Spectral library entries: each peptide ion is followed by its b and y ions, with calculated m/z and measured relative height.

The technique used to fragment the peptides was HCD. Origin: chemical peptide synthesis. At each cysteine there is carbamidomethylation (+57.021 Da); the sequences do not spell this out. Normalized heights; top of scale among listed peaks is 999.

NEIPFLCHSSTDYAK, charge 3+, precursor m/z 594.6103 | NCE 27
713.327 999 y12++
244.093 270 b2
769.869 200 y13++
357.177 140 b3
664.801 50 y11++
591.266 40 y10++
1068.442 40 y9
147.113 30 y1
381.213 30 y3
771.352 30 y7
908.411 30 y8
1181.526 30 y10
218.150 20 y2
684.320 20 y6
534.724 10 y9++

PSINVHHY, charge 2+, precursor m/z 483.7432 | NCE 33
319.140 999 y2
869.426 969 y7
185.092 629 b2
456.199 569 y3
669.310 460 y5
782.394 430 y6
648.346 340 b6
412.219 220 b4
511.287 210 b5
555.267 150 y4
393.206 140 b7++
182.081 130 y1
298.176 70 b3
435.217 50 y7++
391.701 40 y6++
785.405 30 b7
335.159 20 y5++

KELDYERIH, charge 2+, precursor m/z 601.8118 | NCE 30
945.479 999 y7
156.077 799 y1
1074.521 639 y8
717.368 626 y5
832.395 573 y6
486.256 293 b4
537.764 226 y8++
258.145 213 b2
371.229 213 b3
554.305 213 y4
425.262 186 y3
1047.547 186 b8
473.243 147 y7++
269.161 107 y2
934.463 93 b7
467.735 67 b7++
524.277 67 b8++
649.319 53 b5
778.362 40 b6
359.188 27 y5++
416.701 13 y6++

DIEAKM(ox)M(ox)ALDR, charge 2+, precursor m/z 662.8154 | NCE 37
229.118 999 b2
704.328 951 b6
175.119 749 y1
358.161 654 b3
557.293 595 b5
474.267 309 y4
621.302 214 y5
403.230 166 y3
429.198 155 b4
290.146 143 y2
484.239 119 y8++
448.720 107 y7++
967.470 95 y8
896.433 71 y7
1096.513 48 y9
548.760 36 y9++
605.302 24 y10++
352.668 12 b6++

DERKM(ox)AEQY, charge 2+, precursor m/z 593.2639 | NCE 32
876.388 999 b7
502.727 749 b8++
535.750 649 y8++
471.229 500 y7++
438.698 450 b7++
182.081 400 y1
310.140 400 y2
529.273 250 b4
676.308 250 b5
747.345 250 b6
401.178 200 b3
1004.447 200 b8
374.176 100 b6++
941.451 100 y7
245.077 50 b2